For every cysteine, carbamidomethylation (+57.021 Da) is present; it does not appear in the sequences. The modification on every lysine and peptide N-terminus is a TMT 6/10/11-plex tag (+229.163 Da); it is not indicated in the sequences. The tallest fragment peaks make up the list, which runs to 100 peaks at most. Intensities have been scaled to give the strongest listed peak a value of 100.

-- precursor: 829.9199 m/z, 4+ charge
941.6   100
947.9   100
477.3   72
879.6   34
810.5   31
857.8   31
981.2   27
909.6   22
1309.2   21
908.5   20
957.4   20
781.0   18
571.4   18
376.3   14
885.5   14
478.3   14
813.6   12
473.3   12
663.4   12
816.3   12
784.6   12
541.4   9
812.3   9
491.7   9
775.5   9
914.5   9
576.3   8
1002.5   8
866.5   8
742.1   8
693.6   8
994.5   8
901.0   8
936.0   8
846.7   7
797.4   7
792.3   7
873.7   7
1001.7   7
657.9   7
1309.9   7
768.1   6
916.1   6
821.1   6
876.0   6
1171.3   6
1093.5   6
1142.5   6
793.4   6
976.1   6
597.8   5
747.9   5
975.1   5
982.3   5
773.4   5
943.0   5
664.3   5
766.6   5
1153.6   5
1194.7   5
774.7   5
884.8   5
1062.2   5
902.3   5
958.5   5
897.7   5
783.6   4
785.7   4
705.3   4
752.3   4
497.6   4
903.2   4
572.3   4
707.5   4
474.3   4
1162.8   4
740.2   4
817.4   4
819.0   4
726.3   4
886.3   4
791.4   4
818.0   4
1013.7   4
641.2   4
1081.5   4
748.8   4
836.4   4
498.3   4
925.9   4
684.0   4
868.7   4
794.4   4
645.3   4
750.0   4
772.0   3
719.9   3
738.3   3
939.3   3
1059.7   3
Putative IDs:
1) ELVPDQAVISDSTFSLANS(ph)PGSESVTK, favoured, 75%
2) ELVPDQAVISDSTFS(ph)LANSPGSESVTK, outside chance, 10%
Positional isomers that this scan does not fully resolve.
Organism: Homo sapiens
Labelled peaks (first sequence): y_1 (376.3) | y_2 (477.3) | y_3 (576.3) | y_4 (663.4) | y_6 (879.6) | b_3 (571.4) | b_7++ (491.7) | b_8++ (541.4) | b_9 (1194.7) | b_14++ (866.5) | b_17++ (1002.5) | y_5-NH3 (775.5) | y_15-H2O++ (908.5) | b_16-H2O++ (957.4) | b_19-H3PO4++ (1093.5) | b_14-H2O++ or y_14-H2O++ (857.8) | y_2 M+1 (478.3) | b_3 M+1 (572.3) | y_4 M+1 (664.3)

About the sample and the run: This one is from Homo sapiens. The digesting enzyme was trypsin. Recorded with CID fragmentation (instrument: Orbitrap Fusion Lumos). Low-resolution MS/MS; allow 0.5 m/z on fragment masses.